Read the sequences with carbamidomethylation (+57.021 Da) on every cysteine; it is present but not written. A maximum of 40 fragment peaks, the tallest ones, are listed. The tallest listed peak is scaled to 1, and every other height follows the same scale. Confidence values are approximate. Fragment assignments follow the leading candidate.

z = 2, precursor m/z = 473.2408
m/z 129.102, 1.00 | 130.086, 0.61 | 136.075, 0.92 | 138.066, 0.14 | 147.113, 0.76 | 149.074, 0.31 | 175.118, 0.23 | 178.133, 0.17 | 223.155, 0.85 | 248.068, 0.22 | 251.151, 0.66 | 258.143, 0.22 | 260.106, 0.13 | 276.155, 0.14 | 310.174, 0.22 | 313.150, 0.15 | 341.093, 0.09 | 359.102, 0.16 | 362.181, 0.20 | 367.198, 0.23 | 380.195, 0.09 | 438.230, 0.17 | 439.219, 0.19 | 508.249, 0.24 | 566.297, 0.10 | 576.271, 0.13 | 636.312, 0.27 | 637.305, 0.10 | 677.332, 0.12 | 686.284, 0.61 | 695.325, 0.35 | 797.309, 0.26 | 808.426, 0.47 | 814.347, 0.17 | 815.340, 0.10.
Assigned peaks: y1-18 129.102; y1-17 130.086; imm. Y 136.075; y1 147.113; a2 223.155; b2 251.151; y2 310.174; b3-18 362.181; y3 367.198; b3 380.195; y4 438.230; b4 508.249; y5 566.297; b6 636.312; y6-18 677.332; y6 695.325; y7 808.426
Best hit: HLEQAGYK, secure
Mods: none
Molecular formula: C42H64N12O13
Calculated monoisotopic mass: 944.4716 Da
Bond coverage: 7 of 7
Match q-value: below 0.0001
Protein match: Phosphomannomutase (Pmm2, B5DF46)
Taxon: Rattus norvegicus
Measured neutral mass: 944.467 Da

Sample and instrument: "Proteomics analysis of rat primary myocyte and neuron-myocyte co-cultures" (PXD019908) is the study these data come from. Sample: Rattus norvegicus. enzyme=trypsin. MS used: Q Exactive.